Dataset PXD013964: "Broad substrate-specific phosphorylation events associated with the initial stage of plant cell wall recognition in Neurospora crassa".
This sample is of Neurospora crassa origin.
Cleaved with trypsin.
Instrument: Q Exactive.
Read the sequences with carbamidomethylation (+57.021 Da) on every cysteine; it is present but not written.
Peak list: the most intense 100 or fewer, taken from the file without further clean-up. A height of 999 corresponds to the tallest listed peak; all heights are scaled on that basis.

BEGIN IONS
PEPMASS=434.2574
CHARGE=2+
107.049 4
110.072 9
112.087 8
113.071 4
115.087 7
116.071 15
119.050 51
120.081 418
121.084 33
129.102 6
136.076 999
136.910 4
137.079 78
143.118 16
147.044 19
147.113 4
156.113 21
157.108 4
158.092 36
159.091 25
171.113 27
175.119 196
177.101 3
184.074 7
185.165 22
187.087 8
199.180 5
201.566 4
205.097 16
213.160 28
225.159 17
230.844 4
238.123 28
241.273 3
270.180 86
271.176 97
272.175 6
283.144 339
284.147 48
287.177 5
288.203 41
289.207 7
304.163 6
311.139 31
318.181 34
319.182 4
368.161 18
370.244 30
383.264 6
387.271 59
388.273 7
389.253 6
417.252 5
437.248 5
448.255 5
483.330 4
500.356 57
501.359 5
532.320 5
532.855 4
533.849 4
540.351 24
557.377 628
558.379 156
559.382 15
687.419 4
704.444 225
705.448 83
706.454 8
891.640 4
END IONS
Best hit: YFGLVLR 99%
Formula: C43H66N10O9 | Calculated monoisotopic mass: 866.5014 Da | Precursor error: -1.4 ppm | Share of listed intensity explained: 93% | Bond coverage: 6 of 6 | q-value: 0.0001 | Protein: Glycogen debranching enzyme (NCU00743, Q7SED5) | Measured neutral mass: 866.500 Da | Residues the ladder does not order: none
Ion assignments: 112.09 -> immonium R-NH3 | 120.08 -> immonium F | 121.08 -> immonium F iso1 | 136.08 -> immonium Y | 137.08 -> immonium Y iso1 | 143.12 -> internal GL-CO | 157.11 -> y1-H2O | 158.09 -> y1-NH3 | 171.11 -> internal GL | 175.12 -> y1 | 177.10 -> internal FG-CO | 185.17 -> internal LV-CO | 205.10 -> internal FG | 213.16 -> internal LV | 270.18 -> internal GLV | 271.18 -> y2-NH3 | 283.14 -> a2 | 284.15 -> a2 iso1 | 288.20 -> y2 | 289.21 -> y2 iso1 | 311.14 -> b2 | 318.18 -> internal FGL | 319.18 -> internal FGL iso1 | 368.16 -> b3 | 370.24 -> y3-NH3 | 383.26 -> internal GLVL | 387.27 -> y3 | 388.27 -> y3 iso1 | 417.25 -> internal FGLV | 483.33 -> y4-NH3 | 500.36 -> y4 | 501.36 -> y4 iso1 | 540.35 -> y5-NH3 | 557.38 -> y5 | 558.38 -> y5 iso1 | 559.38 -> y5 iso2 | 687.42 -> y6-NH3 | 704.44 -> y6 | 705.45 -> y6 iso1 | 706.45 -> y6 iso2